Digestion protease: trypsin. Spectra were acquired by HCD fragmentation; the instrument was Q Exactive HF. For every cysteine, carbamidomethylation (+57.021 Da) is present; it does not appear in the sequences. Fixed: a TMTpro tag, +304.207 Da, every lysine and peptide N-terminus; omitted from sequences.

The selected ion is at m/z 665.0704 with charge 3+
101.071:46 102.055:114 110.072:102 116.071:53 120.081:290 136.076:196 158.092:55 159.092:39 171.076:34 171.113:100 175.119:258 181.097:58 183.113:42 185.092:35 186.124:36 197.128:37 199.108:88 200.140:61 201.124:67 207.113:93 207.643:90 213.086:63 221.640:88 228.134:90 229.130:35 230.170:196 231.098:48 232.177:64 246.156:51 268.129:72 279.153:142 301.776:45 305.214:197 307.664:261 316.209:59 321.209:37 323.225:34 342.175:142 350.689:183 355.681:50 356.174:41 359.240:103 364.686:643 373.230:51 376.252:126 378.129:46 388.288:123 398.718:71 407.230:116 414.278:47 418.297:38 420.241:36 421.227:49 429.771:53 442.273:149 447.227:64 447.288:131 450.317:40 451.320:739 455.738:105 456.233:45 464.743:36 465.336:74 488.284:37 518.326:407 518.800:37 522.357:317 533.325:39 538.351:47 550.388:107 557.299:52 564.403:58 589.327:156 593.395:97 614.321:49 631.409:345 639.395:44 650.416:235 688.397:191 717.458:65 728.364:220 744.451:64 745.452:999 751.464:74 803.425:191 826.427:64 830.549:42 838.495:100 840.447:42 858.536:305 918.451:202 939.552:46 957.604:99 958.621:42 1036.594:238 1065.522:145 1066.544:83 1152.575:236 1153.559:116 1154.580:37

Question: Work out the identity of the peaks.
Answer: tag ion 305.214, b1 376.252, b2 447.288, y1 451.320, b3 518.326, y8(2+) 518.800, y2 522.357, y3 593.395, b4 631.409, y4 650.416, a5 717.458, b5 745.452, y5 751.464, y6 838.495, b6 858.536, b7 957.604, y8 1036.594

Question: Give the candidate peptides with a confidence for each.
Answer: {"AAALNIVPTSTGAAK": "99%"}

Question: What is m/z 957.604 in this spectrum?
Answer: The identity of the m/z 957.604 peak is b7: the first 7 residues (AAALNIV), charge 1+.

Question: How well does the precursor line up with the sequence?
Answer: The calculated m/z is 665.0694, so the error is +1.5 ppm.